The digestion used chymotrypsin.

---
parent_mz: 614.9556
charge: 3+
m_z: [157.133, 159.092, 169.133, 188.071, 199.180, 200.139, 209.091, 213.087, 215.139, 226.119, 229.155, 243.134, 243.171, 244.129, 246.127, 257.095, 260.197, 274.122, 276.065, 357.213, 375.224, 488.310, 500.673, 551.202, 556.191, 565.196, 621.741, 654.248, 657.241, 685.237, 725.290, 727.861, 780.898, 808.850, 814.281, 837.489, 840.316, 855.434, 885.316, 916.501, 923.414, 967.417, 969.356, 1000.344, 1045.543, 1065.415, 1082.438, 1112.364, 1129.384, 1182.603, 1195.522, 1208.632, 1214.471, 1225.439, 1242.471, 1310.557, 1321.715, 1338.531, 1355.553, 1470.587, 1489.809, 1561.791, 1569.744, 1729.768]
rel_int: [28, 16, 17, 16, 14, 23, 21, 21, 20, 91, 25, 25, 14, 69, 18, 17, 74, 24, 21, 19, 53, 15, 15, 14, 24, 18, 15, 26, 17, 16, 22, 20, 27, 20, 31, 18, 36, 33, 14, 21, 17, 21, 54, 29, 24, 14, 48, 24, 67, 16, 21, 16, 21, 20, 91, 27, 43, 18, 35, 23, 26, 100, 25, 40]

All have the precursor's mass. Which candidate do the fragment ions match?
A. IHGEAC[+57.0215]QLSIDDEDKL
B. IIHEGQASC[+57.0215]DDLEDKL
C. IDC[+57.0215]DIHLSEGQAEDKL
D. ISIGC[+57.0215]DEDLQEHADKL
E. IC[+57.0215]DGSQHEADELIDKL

Candidate E.

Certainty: near certain, 99%
Annotation: 243.171 y2-NH3+ | 246.127 a2+ | 260.197 y2+ | 274.122 b2+ | 357.213 y3-H2O+ | 375.224 y3+ | 488.310 y4+ | 621.741 b11++ | 727.861 y13++ | 916.501 y8+ | 1045.543 y9+ | 1182.603 y10+ | 1214.471 a11+ | 1225.439 b11-NH3+ | 1242.471 b11+ | 1338.531 b12-NH3+ | 1355.553 b12+ | 1569.744 y14+ | 1729.768 y15+